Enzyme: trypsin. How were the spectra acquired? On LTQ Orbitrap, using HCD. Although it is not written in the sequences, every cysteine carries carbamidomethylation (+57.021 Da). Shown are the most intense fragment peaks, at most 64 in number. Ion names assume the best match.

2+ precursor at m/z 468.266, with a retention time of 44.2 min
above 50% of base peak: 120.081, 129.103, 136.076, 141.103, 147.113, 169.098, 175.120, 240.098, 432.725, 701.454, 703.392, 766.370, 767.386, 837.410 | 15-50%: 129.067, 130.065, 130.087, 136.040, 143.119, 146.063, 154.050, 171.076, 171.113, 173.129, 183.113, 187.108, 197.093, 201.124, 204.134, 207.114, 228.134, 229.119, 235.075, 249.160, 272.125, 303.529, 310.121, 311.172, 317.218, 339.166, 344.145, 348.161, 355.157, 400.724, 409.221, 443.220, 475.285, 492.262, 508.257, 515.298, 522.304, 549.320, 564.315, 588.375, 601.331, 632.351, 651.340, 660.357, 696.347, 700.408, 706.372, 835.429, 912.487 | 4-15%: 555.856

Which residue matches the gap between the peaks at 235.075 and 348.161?
The gap amounts to 113.086; the matching residue is leucine or isoleucine (L/I) at residue mass 113.084.

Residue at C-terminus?
Lysine, symbol K.

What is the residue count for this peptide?
Residue count: 9.

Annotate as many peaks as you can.
147.113,y1
204.134,y2
317.218,y3
475.285,y5
588.375,y6
701.454,y7
235.075,b2
348.161,b3
129.103,y1-H2O
130.087,y1-NH3
187.108,y2-NH3
171.076,b2-CH4SO

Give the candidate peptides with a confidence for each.
SM[+15.9949]LLSAIGK, high, 99%

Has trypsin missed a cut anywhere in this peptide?
No.